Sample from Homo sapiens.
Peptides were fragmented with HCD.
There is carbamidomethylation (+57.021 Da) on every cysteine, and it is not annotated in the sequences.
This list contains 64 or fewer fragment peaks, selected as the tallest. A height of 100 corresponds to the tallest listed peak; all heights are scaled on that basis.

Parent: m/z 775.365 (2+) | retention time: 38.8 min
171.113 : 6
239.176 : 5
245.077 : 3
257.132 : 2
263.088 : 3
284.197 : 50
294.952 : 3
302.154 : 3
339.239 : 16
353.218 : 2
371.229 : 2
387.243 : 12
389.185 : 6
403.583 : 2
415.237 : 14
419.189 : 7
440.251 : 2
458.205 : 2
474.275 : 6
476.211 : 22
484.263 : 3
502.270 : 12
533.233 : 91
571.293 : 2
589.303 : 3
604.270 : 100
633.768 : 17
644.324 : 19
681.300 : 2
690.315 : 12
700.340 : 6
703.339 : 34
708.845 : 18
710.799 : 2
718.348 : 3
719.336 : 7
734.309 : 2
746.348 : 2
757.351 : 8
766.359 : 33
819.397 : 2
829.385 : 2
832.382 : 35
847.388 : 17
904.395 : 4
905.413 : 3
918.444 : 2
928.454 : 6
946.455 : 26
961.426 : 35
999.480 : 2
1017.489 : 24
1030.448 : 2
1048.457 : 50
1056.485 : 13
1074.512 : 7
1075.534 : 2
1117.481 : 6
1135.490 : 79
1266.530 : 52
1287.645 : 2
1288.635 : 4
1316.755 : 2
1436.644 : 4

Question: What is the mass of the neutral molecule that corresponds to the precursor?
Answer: Evaluating 2 × (m/z − 1.00728) gives 1548.715 Da.

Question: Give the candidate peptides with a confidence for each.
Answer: LGIMSSEEVAGGRED, high

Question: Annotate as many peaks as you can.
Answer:
ion	m/z
y2	263.088
y3	419.189
y4	476.211
y5	533.233
y6	604.270
y7	703.339
y8	832.382
y9	961.426
y10	1048.457
y11	1135.490
y12	1266.530
y12 2+	633.768
y13 2+	690.315
y14	1436.644
b2	171.113
b3	284.197
b4	415.237
b5	502.270
b6	589.303
b7	718.348
b8	847.388
b9	946.455
b10	1017.489
b11	1074.512
b13	1287.645
b13 2+	644.324
b14 2+	708.845
y2-H2O	245.077
y4-H2O	458.205
y10-H2O	1030.448
y11-H2O	1117.481
y13-H2O 2+	681.300
b5-H2O	484.263
b6-H2O	571.293
b7-H2O	700.340
b8-H2O	829.385
b9-H2O	928.454
b10-H2O	999.480
a4	387.243
a5	474.275
a8	819.397
parent-H2O 2+	766.359
internal GIM	302.154
internal GIMS	389.185

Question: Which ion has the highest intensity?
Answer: The signal at m/z 604.270 corresponds to y6, namely the last 6 residues (AGGRED), charge 1+.

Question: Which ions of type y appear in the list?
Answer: y2, y3, y4, y5, y6, y7, y8, y9, y10, y11, y12, y13 and y14.

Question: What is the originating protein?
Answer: Ameloblastin (AMBN, Q9NP70), residues 257 to 271.